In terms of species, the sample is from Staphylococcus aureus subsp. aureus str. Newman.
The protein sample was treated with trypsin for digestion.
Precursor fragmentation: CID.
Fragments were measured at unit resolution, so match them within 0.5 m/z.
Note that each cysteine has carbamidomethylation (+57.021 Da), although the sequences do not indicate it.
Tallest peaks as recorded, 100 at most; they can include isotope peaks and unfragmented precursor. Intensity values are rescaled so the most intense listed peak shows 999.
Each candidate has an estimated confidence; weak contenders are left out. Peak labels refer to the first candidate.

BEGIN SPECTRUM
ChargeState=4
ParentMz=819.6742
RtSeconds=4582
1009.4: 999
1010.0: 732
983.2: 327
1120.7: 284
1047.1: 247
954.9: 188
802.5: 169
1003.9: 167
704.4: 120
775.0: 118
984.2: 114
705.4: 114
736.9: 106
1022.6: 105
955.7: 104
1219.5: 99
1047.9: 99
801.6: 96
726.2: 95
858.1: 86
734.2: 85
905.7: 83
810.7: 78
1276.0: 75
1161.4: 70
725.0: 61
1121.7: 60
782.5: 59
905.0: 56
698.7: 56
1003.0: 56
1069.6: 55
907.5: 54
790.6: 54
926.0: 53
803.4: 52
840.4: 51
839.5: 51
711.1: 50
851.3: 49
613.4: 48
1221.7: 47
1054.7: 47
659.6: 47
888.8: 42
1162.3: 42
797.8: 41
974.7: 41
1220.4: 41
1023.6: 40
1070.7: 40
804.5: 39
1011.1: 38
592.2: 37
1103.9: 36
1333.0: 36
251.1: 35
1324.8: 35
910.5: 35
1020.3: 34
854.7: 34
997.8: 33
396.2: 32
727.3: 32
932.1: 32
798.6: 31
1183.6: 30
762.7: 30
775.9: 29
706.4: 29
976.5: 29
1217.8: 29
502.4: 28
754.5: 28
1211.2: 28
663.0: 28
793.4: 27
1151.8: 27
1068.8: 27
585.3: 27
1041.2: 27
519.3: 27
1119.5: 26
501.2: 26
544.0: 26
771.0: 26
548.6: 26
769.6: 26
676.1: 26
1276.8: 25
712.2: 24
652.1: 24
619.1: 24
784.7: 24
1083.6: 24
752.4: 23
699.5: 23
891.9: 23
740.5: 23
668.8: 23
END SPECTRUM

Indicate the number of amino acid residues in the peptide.
A total of 31 residues.

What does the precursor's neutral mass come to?
3274.668 Da = 4 × (m/z − 1.00728).

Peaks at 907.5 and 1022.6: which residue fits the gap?
Taking the difference yields 115.1, in agreement with aspartate (D), residue mass 115.0.

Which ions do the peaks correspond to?
mz,ion
907.5,y9
1022.6,y10 +D
1324.8,y13 +SSK
983.2,y20^2
736.9,y22^3 +NK
775.0,y23^3 +D
1009.4,y29^3
251.1,b2 +HI
613.4,b5 +YAQ
726.2,b6 +I
839.5,b7 +I
1069.6,b9 +DD
1183.6,b10 +N
858.1,b24^3
802.5,y8-H2O
396.2,b3-H2O
954.9,y19^2 or y28^3
1047.1,y21^2 or y30^3
727.3,b6 M+1
1023.6,y10 M+1
1070.7,b9 M+1

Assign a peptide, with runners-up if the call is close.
{"HIYAQIIDDNKGVTLAQASSKDSDIATTATK": "99%"}

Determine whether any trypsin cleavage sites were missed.
The sequence shows 2: after K11 and K21.

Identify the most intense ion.
m/z 1009.4 is y29^3: the last 29 residues (YAQIIDDNKGVTLAQASSKDSDIATTATK), charge 3+.